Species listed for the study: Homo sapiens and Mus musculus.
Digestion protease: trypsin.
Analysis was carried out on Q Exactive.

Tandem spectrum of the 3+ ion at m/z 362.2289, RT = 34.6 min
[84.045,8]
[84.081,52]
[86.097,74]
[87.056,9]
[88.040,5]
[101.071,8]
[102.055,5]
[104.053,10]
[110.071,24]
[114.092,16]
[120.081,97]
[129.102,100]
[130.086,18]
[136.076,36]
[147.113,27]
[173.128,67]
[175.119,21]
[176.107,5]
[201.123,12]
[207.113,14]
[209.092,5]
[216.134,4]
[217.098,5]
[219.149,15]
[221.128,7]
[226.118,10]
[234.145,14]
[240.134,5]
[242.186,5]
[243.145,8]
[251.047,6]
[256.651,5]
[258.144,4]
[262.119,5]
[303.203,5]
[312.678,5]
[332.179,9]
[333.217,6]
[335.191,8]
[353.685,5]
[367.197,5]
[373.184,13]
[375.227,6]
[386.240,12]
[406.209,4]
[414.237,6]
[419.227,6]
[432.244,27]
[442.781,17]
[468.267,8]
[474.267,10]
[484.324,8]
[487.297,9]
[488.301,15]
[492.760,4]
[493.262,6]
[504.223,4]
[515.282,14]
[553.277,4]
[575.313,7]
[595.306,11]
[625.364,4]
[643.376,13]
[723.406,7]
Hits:
1) SLLKKPDGVK [0.99]
Formula: C49H89N13O14 | Monoisotopic mass: 1083.6652 Da | Bonds covered: 7 of 9 | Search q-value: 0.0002
Peaks accounted for: 147.113: y1, 303.203: y3, 515.282: y5, 258.144: y5++, 643.376: y6, 386.240: y7++, 442.781: y8++, 333.217: y9+++, 201.123: b2, 129.102: y1-H2O, 130.086: y1-NH3, 625.364: y6-H2O, 173.128: a2, 84.081: immonium K-NH3, 86.097: immonium L/I, 88.040: immonium D